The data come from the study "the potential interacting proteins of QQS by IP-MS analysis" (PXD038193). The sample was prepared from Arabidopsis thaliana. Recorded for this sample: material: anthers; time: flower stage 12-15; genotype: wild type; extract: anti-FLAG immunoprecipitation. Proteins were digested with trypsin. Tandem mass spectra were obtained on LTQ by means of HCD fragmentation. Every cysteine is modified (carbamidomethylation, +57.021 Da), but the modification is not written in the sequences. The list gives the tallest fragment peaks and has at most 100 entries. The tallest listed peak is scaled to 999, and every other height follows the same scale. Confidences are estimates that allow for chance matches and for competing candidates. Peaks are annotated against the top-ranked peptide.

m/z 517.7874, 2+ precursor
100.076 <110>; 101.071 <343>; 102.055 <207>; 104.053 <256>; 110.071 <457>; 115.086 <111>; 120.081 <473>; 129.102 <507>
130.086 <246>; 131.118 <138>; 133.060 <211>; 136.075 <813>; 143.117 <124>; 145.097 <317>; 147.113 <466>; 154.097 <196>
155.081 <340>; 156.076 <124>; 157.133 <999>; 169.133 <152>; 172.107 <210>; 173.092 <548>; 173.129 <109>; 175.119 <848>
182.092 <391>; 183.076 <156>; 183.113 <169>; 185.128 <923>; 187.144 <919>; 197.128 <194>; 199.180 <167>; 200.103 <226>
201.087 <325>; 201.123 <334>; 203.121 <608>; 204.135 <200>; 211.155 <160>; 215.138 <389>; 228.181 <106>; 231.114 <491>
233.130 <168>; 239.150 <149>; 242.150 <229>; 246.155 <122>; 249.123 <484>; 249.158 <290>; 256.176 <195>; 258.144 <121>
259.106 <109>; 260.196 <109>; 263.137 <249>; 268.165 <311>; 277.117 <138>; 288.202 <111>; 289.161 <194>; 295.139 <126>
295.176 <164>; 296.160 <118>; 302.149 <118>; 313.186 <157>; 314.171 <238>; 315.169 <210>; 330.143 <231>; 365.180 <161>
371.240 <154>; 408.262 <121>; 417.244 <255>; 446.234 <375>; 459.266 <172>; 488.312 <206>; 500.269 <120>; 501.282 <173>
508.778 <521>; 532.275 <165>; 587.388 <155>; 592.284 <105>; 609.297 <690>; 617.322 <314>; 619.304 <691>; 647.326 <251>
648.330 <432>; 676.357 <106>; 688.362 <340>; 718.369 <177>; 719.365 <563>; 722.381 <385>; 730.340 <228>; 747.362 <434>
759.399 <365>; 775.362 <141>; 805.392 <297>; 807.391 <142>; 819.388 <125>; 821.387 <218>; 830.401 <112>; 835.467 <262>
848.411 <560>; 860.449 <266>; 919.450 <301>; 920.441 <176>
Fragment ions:
m/z 101.071: a1
m/z 129.102: y1-H2O
m/z 130.086: y1-NH3
m/z 136.075: imm(Y)
m/z 147.113: y1
m/z 172.107: a2
m/z 182.092: b2-H2O
m/z 183.076: b2-NH3
m/z 200.103: b2
m/z 204.135: y2
m/z 295.176: b3-H2O
m/z 296.160: b3-NH3
m/z 313.186: b3
m/z 315.169: y3-NH3
m/z 408.262: b4-H2O
m/z 446.234: y4
m/z 508.778: precursor-H2O++
m/z 609.297: y5
m/z 722.381: y6
m/z 835.467: y7
First choice: QALLYNQGK - near certain
Mods: none
Elemental formula: C46H75N13O14
Mass error: +4.4 ppm
Share of listed intensity explained: 23%
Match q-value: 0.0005
Taxon: Arabidopsis thaliana
Neutral mass: 1033.560 Da
Order not shown by the fragments: Q1-A2, N6-Q7
Likely co-fragmented peptide: LAEAGMNVAR, 2+, precursor 516.27. Ions: y1 175.119, b2 185.128, y2 246.155, b3 314.171, y4 459.266, y6 647.326, y7 718.369